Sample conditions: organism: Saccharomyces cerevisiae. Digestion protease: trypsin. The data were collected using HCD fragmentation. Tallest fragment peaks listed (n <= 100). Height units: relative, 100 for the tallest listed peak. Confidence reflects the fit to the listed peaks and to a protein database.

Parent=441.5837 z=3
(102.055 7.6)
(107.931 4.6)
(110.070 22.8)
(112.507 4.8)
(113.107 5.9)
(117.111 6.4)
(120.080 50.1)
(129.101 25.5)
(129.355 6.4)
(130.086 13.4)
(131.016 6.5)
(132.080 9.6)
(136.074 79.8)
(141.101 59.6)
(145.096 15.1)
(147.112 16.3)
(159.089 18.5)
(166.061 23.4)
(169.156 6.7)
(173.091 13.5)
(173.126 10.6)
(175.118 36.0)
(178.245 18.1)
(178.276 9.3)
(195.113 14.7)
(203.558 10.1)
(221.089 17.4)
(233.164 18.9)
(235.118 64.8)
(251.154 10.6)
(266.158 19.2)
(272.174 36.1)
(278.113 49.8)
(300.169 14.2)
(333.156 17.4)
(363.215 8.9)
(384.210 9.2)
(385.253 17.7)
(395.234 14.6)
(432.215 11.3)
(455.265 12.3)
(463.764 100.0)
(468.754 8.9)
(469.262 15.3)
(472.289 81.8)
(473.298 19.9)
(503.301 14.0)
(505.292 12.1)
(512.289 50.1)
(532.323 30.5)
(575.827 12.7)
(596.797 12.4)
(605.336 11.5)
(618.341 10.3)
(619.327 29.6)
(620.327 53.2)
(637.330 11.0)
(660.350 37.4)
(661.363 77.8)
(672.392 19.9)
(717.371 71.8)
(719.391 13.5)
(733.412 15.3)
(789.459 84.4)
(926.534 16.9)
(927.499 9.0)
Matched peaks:
102.055	Imm-E
110.070	Imm-H
120.080	Imm-F
159.089	Imm-W
175.118	y(1)
272.174	a(2)
300.169	b(2)
363.215	internal-PHK
385.253	y(3)
395.234	y(6) 2+
463.764	y(7) 2+
512.289	y(8) 2+
532.323	y(4)
605.336	y(9) 2+
661.363	y(5)
789.459	y(6)
926.534	y(7)
Putative peptide: IWPHKEFPLR (confident)
PTMs: none; Calculated monoisotopic mass: 1321.7295 Da; Backbone bonds with an ion: 8 of 9; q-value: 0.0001; Precursor neutral mass: 1321.729 Da; Order not fixed by the main ion series: P8-L9
Likely co-fragmented peptide: YGGMPSLR, 2+, precursor 440.72. Ions: b(3) 278.113, y(4) 472.289, y(6) 660.350, y(7) 717.371